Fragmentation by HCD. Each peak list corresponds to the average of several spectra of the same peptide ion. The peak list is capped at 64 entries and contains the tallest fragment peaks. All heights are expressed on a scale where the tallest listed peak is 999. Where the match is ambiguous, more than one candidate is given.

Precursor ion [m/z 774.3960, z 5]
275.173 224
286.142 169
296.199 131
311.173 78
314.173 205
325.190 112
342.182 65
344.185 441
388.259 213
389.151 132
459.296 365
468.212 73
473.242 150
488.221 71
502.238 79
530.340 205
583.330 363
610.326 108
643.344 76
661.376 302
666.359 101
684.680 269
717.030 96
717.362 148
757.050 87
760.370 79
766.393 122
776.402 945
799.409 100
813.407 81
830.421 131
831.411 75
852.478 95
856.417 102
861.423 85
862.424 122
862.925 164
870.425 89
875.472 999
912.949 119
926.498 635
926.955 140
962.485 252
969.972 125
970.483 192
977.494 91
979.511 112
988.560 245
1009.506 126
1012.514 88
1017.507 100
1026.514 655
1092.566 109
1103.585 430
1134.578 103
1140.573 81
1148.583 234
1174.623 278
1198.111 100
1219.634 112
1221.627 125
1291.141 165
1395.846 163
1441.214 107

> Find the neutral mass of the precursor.
From (m/z − 1.00728) × 5 we get 3866.944 Da.

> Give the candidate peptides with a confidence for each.
ISLDEAMASGHVKEQDLVQPFVEGLADIVDMAAIQK (prob. 99%)

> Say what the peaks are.
275.173 y2+ | 286.142 internal-VEG | 296.199 b3-H2O+ | 325.190 internal-VQP | 388.259 y3+ | 389.151 internal-DMAA | 459.296 y4+ | 473.242 internal-PFVE | 643.344 internal-PFVEGL | 661.376 y6+ | 684.680 b19+++ | 717.030 b20+++ | 717.362 b20+++ isotope | 776.402 y7+ | 875.472 y8+ | 912.949 b17++ | 962.485 b18++ | 988.560 y9+ | 1017.507 b19-H2O++ | 1026.514 b19++ | 1103.585 y10+ | 1148.583 b21++ | 1174.623 y11+ | 1198.111 b22++ | 1291.141 b24++